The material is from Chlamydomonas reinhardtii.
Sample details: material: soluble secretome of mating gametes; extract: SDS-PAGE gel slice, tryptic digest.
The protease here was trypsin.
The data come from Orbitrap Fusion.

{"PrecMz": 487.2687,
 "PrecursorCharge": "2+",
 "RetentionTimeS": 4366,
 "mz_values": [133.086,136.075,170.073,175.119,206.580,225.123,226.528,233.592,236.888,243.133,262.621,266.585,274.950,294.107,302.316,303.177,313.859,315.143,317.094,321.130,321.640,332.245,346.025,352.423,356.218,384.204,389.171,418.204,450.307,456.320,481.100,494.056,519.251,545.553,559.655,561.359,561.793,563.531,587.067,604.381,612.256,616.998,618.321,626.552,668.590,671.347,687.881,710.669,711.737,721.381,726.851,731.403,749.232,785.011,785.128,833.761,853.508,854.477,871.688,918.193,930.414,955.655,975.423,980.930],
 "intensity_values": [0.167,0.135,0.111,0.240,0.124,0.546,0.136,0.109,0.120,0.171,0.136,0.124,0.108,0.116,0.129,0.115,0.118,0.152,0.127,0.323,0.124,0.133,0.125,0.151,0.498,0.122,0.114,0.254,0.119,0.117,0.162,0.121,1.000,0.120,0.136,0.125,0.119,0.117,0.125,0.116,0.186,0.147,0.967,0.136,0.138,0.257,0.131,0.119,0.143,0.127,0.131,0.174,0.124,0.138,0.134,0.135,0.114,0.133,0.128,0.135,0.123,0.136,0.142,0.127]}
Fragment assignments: 175.12 [y1] | 225.12 [b2-H2O] | 243.13 [b2] | 356.22 [b3] | 418.20 [y4] | 519.25 [y5] | 618.32 [y6] | 731.40 [y7]
Matches: {"[+42.0106]-SLIVTGADR": "99%"}
Mods: acetylation on the N-terminus; Precursor mass error: -1.2 ppm; Matched intensity: 34%; Bond coverage: 5 of 8; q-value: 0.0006; From protein: Eukaryotic translation initiation factor 3 subunit K (CHLRE_12g515650v5, A8JHW7); Location: 2-10; Protein's organism: Chlamydomonas reinhardtii; Precursor neutral mass: 972.523 Da